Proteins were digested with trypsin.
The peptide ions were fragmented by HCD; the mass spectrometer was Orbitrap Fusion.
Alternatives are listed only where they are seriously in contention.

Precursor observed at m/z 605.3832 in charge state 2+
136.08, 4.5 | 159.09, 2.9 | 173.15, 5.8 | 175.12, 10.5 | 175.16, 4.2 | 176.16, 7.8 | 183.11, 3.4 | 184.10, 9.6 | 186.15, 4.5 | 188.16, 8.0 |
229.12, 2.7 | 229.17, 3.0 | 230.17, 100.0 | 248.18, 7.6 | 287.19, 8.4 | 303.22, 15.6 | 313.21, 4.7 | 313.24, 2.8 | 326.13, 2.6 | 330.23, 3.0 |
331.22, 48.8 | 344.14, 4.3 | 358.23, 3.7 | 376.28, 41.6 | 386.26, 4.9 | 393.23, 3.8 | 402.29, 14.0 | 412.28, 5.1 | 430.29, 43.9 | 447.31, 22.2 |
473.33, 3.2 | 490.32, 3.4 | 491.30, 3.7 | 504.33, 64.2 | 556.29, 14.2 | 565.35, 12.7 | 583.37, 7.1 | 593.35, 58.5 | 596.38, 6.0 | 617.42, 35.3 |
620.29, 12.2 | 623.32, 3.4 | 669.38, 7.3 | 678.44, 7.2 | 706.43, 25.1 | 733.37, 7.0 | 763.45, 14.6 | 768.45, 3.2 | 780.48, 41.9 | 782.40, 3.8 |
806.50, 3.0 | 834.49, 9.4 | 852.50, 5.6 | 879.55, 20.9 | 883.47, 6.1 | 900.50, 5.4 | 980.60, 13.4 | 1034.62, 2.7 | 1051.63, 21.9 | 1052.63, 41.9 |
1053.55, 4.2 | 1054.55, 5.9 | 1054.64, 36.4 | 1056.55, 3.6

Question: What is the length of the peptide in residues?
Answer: 7 amino acid residues.

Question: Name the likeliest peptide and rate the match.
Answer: (+229.16)-TVYIGAK(+229.16) [very high, 99%]

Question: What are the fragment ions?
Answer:
mz,ion
376.28,y1
447.31,y2
504.33,y3
617.42,y4
780.48,y5
879.55,y6
331.22,b1
430.29,b2
593.35,b3
706.43,b4
763.45,b5
834.49,b6
412.28,b2-H2O
303.22,a1
402.29,a2
565.35,a3
678.44,a4
806.50,a6
596.38,precursor-H2O 2+
136.08,imm. Y
230.17,intact tag

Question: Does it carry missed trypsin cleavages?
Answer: Missed cleavages: none.

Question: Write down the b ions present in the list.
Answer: b1, b2, b3, b4, b5 and b6.

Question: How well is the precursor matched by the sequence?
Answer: Calculated m/z: 605.3840; error: -1.3 ppm.